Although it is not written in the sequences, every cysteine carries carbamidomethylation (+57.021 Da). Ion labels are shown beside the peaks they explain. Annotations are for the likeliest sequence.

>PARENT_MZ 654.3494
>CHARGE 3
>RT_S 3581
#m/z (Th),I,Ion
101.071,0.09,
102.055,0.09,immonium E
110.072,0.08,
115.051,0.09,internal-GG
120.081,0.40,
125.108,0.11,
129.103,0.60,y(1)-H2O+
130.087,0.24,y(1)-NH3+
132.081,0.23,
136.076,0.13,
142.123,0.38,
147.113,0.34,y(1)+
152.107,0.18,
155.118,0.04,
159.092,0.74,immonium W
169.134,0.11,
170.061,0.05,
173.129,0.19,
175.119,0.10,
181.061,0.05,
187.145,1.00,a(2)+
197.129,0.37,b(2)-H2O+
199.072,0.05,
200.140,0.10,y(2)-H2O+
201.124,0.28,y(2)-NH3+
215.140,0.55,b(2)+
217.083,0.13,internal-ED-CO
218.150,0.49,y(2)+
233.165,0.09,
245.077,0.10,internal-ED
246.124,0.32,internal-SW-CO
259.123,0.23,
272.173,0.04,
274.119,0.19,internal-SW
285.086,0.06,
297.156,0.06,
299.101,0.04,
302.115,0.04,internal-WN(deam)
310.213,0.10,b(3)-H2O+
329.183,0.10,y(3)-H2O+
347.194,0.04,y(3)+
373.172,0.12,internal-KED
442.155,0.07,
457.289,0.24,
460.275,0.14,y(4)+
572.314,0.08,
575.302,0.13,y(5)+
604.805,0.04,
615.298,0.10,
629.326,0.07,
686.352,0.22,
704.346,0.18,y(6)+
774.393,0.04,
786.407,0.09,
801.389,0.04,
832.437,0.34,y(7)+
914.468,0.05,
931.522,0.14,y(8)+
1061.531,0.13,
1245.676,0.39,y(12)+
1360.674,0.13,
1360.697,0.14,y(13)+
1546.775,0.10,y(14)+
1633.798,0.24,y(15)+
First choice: LTLSWN(deam)GGSLVKEDLEAK - 99%
Modified residues: deamidation on N6; Elemental formula: C87H141N21O30; Calculated mass: 1960.0153 Da; Explained intensity: 66%; Cleavages seen: 13 of 17; Precursor neutral mass: 1960.026 Da; Order not fixed by the main ion series: L1-T2, G7-L10

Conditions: Sample conditions: material: cell pellet. Proteolytic enzyme: trypsin. Acquisition was done on Q Exactive.